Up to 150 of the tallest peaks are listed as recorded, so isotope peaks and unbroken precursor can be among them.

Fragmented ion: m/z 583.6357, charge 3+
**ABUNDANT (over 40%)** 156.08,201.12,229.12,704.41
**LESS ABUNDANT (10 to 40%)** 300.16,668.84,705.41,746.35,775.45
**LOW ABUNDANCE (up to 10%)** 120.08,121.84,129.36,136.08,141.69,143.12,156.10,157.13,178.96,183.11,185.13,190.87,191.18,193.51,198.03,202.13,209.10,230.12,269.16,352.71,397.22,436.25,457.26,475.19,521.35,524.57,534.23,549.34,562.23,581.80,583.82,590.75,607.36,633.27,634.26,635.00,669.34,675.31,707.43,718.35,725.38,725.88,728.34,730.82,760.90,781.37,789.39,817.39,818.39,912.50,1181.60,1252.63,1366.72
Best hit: DLALSSSYHAPPLGALH [0.99]
PTMs: none
Molecular formula: C79H121N21O24
Calculated monoisotopic mass: 1747.8893 Da
Intensity explained: 74%
Bond coverage: 11 of 16
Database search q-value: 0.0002
Peak annotations: 156.08 y1 | 269.16 y2 | 397.22 y4 | 607.36 y6 | 704.41 y7 | 352.71 y7^2 | 775.45 y8 | 912.50 y9 | 581.80 y11^2 | 668.84 y13^2 | 725.38 y14^2 | 760.90 y15^2 | 229.12 b2 | 300.16 b3 | 201.12 a2 | 157.13 internal LA-CO | 185.13 internal LA | 209.10 internal HA | 436.25 internal PPLGA | 475.19 internal SSYH | 549.34 internal PPLGAL | 136.08 Imm-Y | 202.13 a2 isotope | 230.12 b2 isotope | 669.34 y13^2 isotope | 705.41 y7 isotope | 725.88 y14^2 isotope

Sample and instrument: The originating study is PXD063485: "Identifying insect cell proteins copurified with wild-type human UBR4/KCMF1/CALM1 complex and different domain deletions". Organism of origin: Trichoplusia ni. Sample details: strain: High Five cells; material: purified recombinant human UBR4/KCMF1/CALM1 complex with copurified insect proteins; extract: HisTrap affinity and size-exclusion purification. Proteins were subjected to digestion with Asp-N. Fragmentation: HCD; instrument: Orbitrap Exploris 480.